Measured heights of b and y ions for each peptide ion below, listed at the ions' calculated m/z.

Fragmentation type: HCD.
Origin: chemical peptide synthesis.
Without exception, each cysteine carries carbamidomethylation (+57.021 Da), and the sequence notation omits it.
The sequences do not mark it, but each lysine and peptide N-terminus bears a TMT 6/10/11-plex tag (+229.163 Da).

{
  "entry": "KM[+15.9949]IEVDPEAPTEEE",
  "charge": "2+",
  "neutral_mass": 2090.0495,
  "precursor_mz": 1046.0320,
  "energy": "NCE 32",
  "data": [[148.06, 131, "y1"], [277.10, 66, "y2"], [406.15, 53, "y3"], [507.19, 66, "y4"], [587.43, 197, "b1"], [604.25, 999, "y5"], [644.37, 66, "b7^2+"], [675.28, 237, "y6"], [708.89, 618, "b8^2+"], [734.46, 79, "b2"], [744.41, 565, "b9^2+"], [792.94, 39, "b10^2+"], [843.46, 79, "b11^2+"], [847.55, 66, "b3"], [901.38, 263, "y8"], [907.98, 66, "b12^2+"], [972.51, 53, "b13^2+"], [976.59, 158, "b4"], [1075.66, 118, "b5"], [1190.69, 618, "b6"], [1416.78, 145, "b8"], [1487.82, 158, "b9"]]
}

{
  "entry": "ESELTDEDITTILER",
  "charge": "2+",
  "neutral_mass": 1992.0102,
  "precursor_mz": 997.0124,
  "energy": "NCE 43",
  "data": [[175.12, 999, "y1"], [304.16, 140, "y2"], [359.21, 639, "b1"], [417.25, 190, "y3"], [446.24, 390, "b2"], [530.33, 110, "y4"], [545.29, 20, "y9^2+"], [575.29, 879, "b3"], [631.38, 100, "y5"], [688.37, 450, "b4"], [732.43, 100, "y6"], [789.42, 220, "b5"], [845.51, 649, "y7"], [904.45, 470, "b6"], [960.54, 110, "y8"], [1033.49, 130, "b7"], [1089.58, 270, "y9"], [1148.52, 699, "b8"], [1204.61, 80, "y10"], [1261.60, 100, "b9"], [1305.65, 70, "y11"], [1362.65, 20, "b10"], [1418.74, 60, "y12"], [1634.81, 30, "y14"]]
}

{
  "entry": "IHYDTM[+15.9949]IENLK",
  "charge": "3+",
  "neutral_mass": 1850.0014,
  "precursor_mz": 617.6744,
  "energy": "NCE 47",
  "data": [[240.66, 220, "b2^2+"], [322.19, 120, "b3^2+"], [343.25, 609, "b1"], [376.28, 649, "y1"], [379.71, 959, "b4^2+"], [430.23, 180, "b5^2+"], [480.31, 999, "b2"], [489.36, 200, "y2"], [503.75, 30, "b6^2+"], [603.40, 170, "y3"], [643.38, 70, "b3"], [732.45, 100, "y4"], [758.40, 190, "b4"], [845.53, 30, "y5"], [859.45, 50, "b5"]]
}

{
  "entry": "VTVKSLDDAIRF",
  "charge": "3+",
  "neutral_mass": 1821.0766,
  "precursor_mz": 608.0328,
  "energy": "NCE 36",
  "data": [[329.24, 166, "b1"], [443.81, 166, "b4^2+"], [487.33, 83, "b5^2+"], [506.31, 500, "y4"], [601.38, 583, "b7^2+"], [621.34, 333, "y5"], [658.89, 999, "b8^2+"], [694.41, 416, "b9^2+"], [747.43, 166, "y11^2+"], [750.96, 166, "b10^2+"]]
}

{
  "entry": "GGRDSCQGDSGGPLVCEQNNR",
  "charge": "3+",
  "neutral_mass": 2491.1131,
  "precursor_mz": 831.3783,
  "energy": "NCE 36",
  "data": [[175.12, 110, "y1"], [287.19, 10, "b1"], [289.16, 30, "y2"], [308.17, 200, "b4^2+"], [351.69, 40, "b5^2+"], [403.20, 50, "y3"], [410.67, 20, "y6^2+"], [431.71, 40, "b6^2+"], [495.73, 60, "b7^2+"], [524.25, 40, "b8^2+"], [531.26, 170, "y4"], [565.27, 60, "y9^2+"], [581.76, 999, "b9^2+"], [593.79, 20, "y10^2+"], [615.34, 30, "b4"], [625.28, 70, "b10^2+"], [653.79, 100, "b11^2+"], [660.31, 110, "y5"], [682.30, 370, "b12^2+"], [702.37, 10, "b5"], [730.82, 180, "b13^2+"], [787.36, 370, "b14^2+"], [820.34, 460, "y6"], [836.90, 200, "b15^2+"], [862.40, 10, "b6"], [916.91, 50, "b16^2+"], [919.41, 280, "y7"], [981.44, 80, "b17^2+"], [990.46, 30, "b7"], [1032.49, 90, "y8"], [1045.47, 30, "b18^2+"], [1047.48, 10, "b8"], [1102.49, 30, "b19^2+"], [1103.47, 30, "y20^2+"], [1129.54, 170, "y9"], [1159.51, 90, "b20^2+"], [1162.51, 80, "b9"], [1186.56, 80, "y10"], [1243.58, 120, "y11"], [1249.54, 20, "b10"], [1306.56, 30, "b11"], [1330.62, 440, "y12"], [1363.59, 70, "b12"], [1445.64, 20, "y13"], [1502.67, 40, "y14"], [1573.72, 10, "b14"], [1877.79, 20, "y17"]]
}

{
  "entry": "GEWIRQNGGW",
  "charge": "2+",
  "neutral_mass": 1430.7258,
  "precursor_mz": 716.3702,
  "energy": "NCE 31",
  "data": [[205.10, 428, "y1"], [262.12, 143, "y2"], [287.19, 143, "b1"], [416.23, 714, "b2"], [436.25, 285, "b5^2+"], [557.30, 285, "b7^2+"], [585.81, 143, "b8^2+"], [602.31, 856, "b3"], [614.33, 428, "b9^2+"], [715.40, 999, "b4"], [830.43, 285, "y7"], [871.50, 143, "b5"], [1016.51, 571, "y8"], [1145.55, 143, "y9"]]
}